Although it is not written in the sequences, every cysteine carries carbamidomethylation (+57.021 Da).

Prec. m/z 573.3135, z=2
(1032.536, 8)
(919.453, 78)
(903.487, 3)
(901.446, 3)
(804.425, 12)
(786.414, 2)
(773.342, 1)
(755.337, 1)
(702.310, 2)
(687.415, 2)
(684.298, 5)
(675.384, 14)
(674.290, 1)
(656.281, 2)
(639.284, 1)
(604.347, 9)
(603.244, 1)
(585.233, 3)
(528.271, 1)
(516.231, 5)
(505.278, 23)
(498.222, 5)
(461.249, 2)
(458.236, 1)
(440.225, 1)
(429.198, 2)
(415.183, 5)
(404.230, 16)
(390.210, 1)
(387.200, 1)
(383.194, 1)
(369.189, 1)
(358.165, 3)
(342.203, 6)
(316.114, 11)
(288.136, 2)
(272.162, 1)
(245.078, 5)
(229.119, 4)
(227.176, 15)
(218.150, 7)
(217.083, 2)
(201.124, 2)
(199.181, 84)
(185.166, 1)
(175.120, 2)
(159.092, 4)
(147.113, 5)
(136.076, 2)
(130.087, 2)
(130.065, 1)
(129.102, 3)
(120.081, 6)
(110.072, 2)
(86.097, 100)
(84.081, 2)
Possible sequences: {"LIDEAVTWAK": "99%"}
PTMs: none; Calculated monoisotopic mass: 1144.6128 Da; Precursor error: -0.3 ppm; Explained intensity: 88%; Bond coverage: 9 of 9; Observed mass: 1144.612 Da
Annotation: y1 = 147.113, y2 = 218.150, y3 = 404.230, y4 = 505.278, y5 = 604.347, y6 = 675.384, y7 = 804.425, y8 = 919.453, y9 = 1032.536, b2 = 227.176, b3 = 342.203, y1-H2O = 129.102, y1-NH3 = 130.087, y2-NH3 = 201.124, y3-NH3 = 387.200, y7-H2O = 786.414, y8-H2O = 901.446, a2 = 199.181, int DE-CO = 217.083, int ID = 229.119, int DE = 245.078, int AVT = 272.162, int TW = 288.136, int DEA = 316.114, int DEAV = 415.183, int IDEA = 429.198, imm. K-NH3 = 84.081, imm. L/I = 86.097, imm. W = 159.092

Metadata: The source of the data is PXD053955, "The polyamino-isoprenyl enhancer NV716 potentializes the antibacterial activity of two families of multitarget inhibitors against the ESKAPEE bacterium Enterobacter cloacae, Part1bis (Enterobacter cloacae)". Source species: Enterobacter cloacae. Sample details: strain: ATCC 23355; material: cell lysate; extract: streptavidin enrichment of click-labelled proteins. The protease used was trypsin. What were the spectra measured on? Q Exactive Plus. Fragments with a clear isotope pattern were recalculated as singly charged ions.